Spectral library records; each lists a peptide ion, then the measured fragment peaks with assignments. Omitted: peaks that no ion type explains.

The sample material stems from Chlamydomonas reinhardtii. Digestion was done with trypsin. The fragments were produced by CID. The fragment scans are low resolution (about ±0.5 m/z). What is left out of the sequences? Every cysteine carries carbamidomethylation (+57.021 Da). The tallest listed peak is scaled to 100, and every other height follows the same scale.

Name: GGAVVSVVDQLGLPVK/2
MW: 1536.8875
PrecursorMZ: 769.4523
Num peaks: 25
343.42 63 y3
453.45 15 b6-H2O
456.48 54 y4
513.50 35 y5
552.51 19 b7-H2O
570.50 11 b7
626.64 13 y6
669.53 12 b8
869.61 36 y8
968.70 51 y9
969.67 16 y9 13C
1025.66 28 b11
1026.67 10 b11 13C
1064.67 12 b12-H2O
1067.75 11 y10
1082.68 55 b12
1083.65 23 b12 13C
1154.78 35 y11
1155.74 13 y11 13C
1177.72 25 b13-H2O
1195.76 100 b13
1196.68 53 b13 13C
1253.81 12 y12
1391.83 69 b15
1392.80 50 b15 13C
Certainty: 0.99